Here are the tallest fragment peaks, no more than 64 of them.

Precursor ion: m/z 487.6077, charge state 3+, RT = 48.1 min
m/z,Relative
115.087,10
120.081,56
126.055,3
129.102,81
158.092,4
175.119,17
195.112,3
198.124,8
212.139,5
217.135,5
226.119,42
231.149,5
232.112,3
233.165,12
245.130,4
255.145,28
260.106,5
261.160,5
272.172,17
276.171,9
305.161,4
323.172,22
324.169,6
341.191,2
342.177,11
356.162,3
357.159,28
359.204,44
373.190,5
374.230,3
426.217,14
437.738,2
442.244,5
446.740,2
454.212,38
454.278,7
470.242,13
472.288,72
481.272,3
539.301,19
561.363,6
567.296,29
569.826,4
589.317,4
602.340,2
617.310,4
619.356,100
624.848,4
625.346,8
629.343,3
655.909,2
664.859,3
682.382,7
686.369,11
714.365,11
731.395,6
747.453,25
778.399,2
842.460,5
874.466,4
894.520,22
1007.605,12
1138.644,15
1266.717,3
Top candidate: PPQMLFKFLSPR
Posterior probability: 99%
Mods: none
Elemental formula: C70H109N17O15S
Mass error: +0.2 ppm
Measured neutral mass: 1459.801 Da
Residues whose order the peaks leave open: none
Peak assignments:
619.356,y5
472.288,y4
120.081,immonium F
359.204,y3
226.119,PQ internal
454.212,b4
567.296,b5
357.159,PQM internal
255.145,y2-NH3
747.453,y6
323.172,b3
894.520,y7
539.301,a5
175.119,y1
272.172,y2
1138.644,y9
426.217,a4
470.242,PQML internal
1007.605,y8
233.165,LF-CO internal
686.369,a6
342.177,y3-NH3
714.365,b6
276.171,FK internal
198.124,PQ-CO internal
625.346,y10-NH3^2
682.382,y11^2
454.278,y4-H2O
260.106,QM internal
842.460,b7
217.135,ML-CO internal
373.190,QML internal
261.160,LF internal
245.130,ML internal
624.848,y10-H2O^2
617.310,PQMLF internal
305.161,b3-H2O
158.092,y1-NH3
569.826,y9^2
195.112,b2
232.112,QM-CO internal
374.230,y6^2
341.191,y3-H2O

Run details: Sample conditions: run type: standard. These are HCD spectra. Source: synthetic peptides.